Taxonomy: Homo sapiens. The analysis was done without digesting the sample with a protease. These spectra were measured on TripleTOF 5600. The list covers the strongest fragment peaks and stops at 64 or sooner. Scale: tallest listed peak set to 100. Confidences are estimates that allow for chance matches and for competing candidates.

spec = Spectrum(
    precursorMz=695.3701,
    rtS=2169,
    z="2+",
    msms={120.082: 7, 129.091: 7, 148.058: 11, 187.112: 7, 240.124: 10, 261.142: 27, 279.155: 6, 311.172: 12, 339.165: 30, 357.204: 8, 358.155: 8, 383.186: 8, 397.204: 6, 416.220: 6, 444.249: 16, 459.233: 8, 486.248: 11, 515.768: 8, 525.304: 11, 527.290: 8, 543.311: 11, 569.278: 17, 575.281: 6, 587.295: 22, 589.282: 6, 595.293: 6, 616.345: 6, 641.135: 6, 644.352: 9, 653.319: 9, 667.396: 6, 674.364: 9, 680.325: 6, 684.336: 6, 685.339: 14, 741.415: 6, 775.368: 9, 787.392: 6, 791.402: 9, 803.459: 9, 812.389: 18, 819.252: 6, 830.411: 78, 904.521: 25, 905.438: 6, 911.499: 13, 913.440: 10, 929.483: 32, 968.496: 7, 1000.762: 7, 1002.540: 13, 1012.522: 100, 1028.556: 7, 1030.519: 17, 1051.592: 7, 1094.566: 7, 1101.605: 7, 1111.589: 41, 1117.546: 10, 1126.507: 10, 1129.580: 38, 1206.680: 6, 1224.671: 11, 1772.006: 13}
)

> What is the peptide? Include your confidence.
[-17.0265]-QNLFTKDVTVIE (0.99)

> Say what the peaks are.
148.058 = y1+ +E | 261.142 = y2+ +I | 803.459 = y7+ | 904.521 = y8+ +T | 1051.592 = y9+ +F | 339.165 = b3+ +[-17.0265]-QNL | 486.248 = b4+ +F | 587.295 = b5+ +T | 830.411 = b7+ +KD | 929.483 = b8+ +V | 1030.519 = b9+ +T | 515.768 = b9++ | 1129.580 = b10+ +V | 444.249 = y8-NH3++ | 569.278 = b5-H2O+ | 812.389 = b7-H2O+ | 911.499 = b8-H2O+ | 1012.522 = b9-H2O+ | 1111.589 = b10-H2O+ | 1224.671 = b11-H2O+ | 311.172 = a3+ | 1002.540 = a9+ | 1101.605 = a10+ | 120.082 = imm. F

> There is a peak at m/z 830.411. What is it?
The ion b7+ accounts for m/z 830.411: the first 7 residues (QNLFTKD), charge 1+.

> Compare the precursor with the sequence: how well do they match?
Theory gives m/z 695.3666; the error is then +5.0 ppm.

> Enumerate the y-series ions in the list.
y1, y2, y7, y8 and y9.

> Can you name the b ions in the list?
b3, b4, b5, b7, b8, b9 and b10.